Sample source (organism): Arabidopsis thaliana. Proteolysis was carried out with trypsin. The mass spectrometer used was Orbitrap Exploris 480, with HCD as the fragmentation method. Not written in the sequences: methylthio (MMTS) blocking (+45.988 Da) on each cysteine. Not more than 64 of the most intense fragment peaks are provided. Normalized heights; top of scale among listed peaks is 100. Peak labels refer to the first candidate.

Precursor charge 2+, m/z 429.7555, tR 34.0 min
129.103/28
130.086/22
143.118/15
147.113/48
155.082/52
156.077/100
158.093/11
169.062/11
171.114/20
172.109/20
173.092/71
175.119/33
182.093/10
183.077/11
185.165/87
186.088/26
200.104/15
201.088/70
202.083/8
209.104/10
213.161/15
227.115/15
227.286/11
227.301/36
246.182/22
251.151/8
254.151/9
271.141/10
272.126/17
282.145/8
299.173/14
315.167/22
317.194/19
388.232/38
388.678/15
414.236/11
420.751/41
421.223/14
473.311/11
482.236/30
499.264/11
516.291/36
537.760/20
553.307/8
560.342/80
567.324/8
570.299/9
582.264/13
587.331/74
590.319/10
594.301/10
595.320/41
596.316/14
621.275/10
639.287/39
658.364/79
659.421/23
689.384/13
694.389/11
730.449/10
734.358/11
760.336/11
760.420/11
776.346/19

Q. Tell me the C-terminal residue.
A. Lysine, K.

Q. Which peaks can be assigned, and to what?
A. 147.113 y1 +K | 246.182 y2 +V | 473.311 y4 +NI | 560.342 y5 +S | 730.449 y7 +AV | 200.104 b2 +QA | 299.173 b3 +V | 129.103 y1-H2O | 130.086 y1-NH3 | 182.093 b2-H2O | 183.077 b2-NH3 | 282.145 b3-NH3 | 482.236 b5-H2O | 595.320 b6-H2O | 694.389 b7-H2O | 172.109 a2 | 420.751 precursor-H2O++ | 315.167 internal SNI | 414.236 internal VSNI

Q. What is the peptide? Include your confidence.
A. QAVSNIVK [0.99]

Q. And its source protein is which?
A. T-complex protein 1 subunit alpha (CCT1, P28769), residues 29 to 36 (shared; other genes: 1).

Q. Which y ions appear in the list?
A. y1, y2, y4, y5 and y7.

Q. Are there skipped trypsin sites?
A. None present.

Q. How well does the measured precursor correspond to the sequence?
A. The theoretical m/z is 429.7558, which gives an error of -0.7 ppm.